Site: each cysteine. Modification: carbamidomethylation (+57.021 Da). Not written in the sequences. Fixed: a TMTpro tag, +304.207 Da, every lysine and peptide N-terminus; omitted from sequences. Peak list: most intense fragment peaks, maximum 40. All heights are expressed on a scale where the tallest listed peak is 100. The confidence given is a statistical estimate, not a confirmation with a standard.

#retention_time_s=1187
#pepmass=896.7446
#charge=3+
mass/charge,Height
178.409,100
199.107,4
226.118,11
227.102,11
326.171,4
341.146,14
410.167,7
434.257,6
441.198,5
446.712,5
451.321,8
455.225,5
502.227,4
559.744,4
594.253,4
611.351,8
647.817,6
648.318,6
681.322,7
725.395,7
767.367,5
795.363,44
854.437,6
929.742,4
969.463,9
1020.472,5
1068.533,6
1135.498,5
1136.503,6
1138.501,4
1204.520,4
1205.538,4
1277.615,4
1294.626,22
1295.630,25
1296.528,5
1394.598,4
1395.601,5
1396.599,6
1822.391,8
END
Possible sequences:
* ESCNPQDCVPEVDENCK, 99%
Molecular formula: C96[13C]14H176N26[15N]4O41S3; Theoretical neutral mass: 2687.2122 Da; Precursor mass error: -0.1 ppm; Matched intensity: 54%; Cleavages seen: 12 of 16; Taxon: Homo sapiens; Precursor neutral mass: 2687.212 Da
Peak annotations:
795.363: b4
1295.630: y8+i
1294.626: y8
341.146: PQD internal
969.463: y5
611.351: y2
451.321: y1
725.395: y3
681.322: b3
648.318: y8^2+i
647.817: y8^2
434.257: b1
1136.503: b7+i
854.437: y4
1068.533: y6
1396.599: b9+2i
1135.498: b7
1395.601: b9+i
767.367: a4
1020.472: b6
441.198: PEVD internal
326.171: VPE internal
1394.598: b9

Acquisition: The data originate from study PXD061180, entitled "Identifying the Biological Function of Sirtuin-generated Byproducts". Source organism: Homo sapiens. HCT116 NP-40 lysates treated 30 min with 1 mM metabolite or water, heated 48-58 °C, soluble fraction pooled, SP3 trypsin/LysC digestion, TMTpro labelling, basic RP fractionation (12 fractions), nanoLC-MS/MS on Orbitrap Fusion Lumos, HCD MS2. Conditions of this sample: strain: HCT116; material: cell lysate; extract: soluble fraction after 48-58 °C heat gradient; multiplexed treatments: water control, O-acetyl-ADP-ribose, ADP-ribose, nicotinamide, NAD, AMP (1 mM each). Protease: trypsin. The peptide ions were fragmented by HCD; the mass spectrometer was Orbitrap Fusion Lumos.